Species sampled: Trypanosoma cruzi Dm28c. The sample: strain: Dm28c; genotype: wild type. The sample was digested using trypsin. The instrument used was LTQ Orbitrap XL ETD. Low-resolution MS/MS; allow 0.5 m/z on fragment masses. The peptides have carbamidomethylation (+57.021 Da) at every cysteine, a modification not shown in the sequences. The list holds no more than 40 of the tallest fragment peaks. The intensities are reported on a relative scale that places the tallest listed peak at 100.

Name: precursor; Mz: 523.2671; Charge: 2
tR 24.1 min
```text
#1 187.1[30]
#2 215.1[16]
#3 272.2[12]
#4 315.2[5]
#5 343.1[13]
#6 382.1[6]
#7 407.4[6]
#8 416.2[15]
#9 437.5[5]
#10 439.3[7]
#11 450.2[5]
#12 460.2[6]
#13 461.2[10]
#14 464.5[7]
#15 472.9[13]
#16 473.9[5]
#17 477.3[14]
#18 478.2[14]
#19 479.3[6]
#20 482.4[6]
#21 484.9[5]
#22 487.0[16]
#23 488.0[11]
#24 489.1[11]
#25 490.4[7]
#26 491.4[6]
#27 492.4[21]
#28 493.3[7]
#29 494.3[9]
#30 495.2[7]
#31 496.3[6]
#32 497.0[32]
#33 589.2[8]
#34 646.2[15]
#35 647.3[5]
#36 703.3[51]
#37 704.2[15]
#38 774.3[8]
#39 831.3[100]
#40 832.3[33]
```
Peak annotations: 461.2 y5; 589.2 y7; 646.2 y8; 703.3 y9; 774.3 y10; 831.3 y11; 416.2 y11^2; 472.9 y12^2; 215.1 b2; 272.2 b3; 343.1 b4; 382.1 b5-H2O; 439.3 b6-H2O; 187.1 a2; 647.3 y8 isotope; 704.2 y9 isotope; 832.3 y11 isotope
Proposed sequence: TLGAGGAGGAGEK
Certainty: 99%
Alternatives: -
Modifications: none; Formula: C42H72N14O17; Explained intensity: 62%; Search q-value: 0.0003; Observed mass: 1044.520 Da; Stretches of unproven order: A7-G8, G9-K13